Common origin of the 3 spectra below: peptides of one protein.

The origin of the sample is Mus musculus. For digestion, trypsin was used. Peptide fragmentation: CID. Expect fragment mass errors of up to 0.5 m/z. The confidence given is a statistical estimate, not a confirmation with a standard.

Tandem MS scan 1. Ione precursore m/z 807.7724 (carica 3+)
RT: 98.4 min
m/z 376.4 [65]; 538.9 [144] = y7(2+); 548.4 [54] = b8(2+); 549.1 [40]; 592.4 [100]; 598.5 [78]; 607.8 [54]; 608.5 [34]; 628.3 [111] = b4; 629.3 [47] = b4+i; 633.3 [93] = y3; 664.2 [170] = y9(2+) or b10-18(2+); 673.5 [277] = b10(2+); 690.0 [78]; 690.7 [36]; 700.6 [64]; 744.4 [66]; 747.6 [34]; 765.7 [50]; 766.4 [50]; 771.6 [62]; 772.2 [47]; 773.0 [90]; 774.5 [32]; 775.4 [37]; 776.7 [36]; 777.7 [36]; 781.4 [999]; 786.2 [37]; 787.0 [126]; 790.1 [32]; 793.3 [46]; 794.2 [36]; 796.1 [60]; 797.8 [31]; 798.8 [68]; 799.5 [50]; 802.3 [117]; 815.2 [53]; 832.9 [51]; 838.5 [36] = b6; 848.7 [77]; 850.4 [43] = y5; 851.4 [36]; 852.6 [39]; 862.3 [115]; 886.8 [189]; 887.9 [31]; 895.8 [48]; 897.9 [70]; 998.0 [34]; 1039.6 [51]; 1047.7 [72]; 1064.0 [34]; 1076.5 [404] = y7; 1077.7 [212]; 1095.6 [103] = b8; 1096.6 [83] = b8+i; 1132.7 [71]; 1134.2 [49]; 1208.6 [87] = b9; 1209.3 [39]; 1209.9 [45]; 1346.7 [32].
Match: [TMT6plex]-VVSLPLQEIHPEC[Carbamidomethyl]GPC[Carbamidomethyl]K[TMT6plex]
Reliability: 0.98

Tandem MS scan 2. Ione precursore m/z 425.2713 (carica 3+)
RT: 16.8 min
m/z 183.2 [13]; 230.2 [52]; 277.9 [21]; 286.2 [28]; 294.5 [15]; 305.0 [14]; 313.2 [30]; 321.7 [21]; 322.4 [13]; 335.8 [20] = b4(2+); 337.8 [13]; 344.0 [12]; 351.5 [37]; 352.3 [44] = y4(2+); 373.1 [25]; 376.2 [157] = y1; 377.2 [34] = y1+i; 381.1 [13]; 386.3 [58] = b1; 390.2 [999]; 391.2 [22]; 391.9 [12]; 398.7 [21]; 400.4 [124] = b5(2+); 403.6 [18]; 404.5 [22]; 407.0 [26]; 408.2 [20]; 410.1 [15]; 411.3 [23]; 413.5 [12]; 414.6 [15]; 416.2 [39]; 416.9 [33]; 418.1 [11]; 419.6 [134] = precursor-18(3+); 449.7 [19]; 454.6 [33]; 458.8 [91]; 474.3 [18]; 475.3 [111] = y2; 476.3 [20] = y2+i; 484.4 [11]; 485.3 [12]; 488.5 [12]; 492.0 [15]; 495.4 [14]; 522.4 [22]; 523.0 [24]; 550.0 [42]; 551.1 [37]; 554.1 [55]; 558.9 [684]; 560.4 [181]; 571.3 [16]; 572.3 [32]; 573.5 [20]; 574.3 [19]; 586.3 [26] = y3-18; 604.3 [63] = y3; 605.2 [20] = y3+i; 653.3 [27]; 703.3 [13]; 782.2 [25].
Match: [TMT6plex]-RQGVEVK[TMT6plex]
Reliability: 0.99

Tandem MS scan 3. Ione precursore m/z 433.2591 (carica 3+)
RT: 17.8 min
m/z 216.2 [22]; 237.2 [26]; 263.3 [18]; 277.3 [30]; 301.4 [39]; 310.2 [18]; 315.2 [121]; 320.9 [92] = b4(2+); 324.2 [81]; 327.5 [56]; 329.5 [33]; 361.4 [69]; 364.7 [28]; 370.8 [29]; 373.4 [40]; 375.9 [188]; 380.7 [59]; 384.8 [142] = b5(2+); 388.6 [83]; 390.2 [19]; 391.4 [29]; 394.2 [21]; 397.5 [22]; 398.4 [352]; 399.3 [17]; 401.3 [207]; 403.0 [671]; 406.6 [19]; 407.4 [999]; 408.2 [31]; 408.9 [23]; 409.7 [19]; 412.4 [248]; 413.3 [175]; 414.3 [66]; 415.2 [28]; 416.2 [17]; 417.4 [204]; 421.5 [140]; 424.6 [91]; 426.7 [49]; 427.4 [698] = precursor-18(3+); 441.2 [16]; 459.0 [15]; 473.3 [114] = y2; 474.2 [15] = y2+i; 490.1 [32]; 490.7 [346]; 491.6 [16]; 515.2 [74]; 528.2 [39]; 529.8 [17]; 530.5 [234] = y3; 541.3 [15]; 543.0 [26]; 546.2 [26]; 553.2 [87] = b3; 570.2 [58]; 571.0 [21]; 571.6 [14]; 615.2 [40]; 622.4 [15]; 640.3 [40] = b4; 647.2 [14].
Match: [TMT6plex]-VSHSQGPK[TMT6plex]
Reliability: 0.99

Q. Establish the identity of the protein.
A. General transcription factor 3C polypeptide 1 (Gtf3c1, Q8K284).